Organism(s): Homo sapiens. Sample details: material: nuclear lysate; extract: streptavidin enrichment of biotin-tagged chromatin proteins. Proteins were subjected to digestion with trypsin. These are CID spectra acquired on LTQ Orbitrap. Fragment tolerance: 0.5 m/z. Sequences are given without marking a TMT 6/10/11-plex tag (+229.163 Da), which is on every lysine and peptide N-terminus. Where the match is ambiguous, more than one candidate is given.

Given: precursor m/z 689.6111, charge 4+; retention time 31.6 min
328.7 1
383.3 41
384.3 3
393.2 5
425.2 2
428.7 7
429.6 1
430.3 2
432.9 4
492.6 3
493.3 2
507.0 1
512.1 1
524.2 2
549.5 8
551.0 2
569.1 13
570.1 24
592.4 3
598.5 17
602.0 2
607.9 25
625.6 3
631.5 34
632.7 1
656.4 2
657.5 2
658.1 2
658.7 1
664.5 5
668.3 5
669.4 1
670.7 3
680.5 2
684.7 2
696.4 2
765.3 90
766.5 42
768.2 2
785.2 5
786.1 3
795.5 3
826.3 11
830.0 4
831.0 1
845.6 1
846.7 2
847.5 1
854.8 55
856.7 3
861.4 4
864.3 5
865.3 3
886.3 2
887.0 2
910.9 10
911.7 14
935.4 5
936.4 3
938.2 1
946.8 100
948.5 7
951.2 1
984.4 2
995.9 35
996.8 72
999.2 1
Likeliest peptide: EAPEEAQLDRPGQGIAVPVGEAHR
Est. probability: 99%
Runners-up: none found
Bond coverage: 9 of 23; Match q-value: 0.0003; Protein: Solute carrier family 38 member 10 (SLC38A10, Q9HBR0); Order not shown by the fragments: E1-E5, A6-L8, D9-Q13, G20-R24
Annotation: 383.3 = y3 or y7++ | 432.9 = y8++ | 549.5 = b8++ | 569.1 = y5 | 668.3 = y6 | 669.4 = y6 13C | 765.3 = y7 | 785.2 = b5 | 786.1 = b5 13C | 826.3 = b13++ | 830.0 = y16++ | 854.8 = b14++ | 864.3 = y8 | 865.3 = y8 13C | 910.9 = b15++ | 935.4 = y9 | 936.4 = y9 13C | 946.8 = b16++ | 995.9 = b17++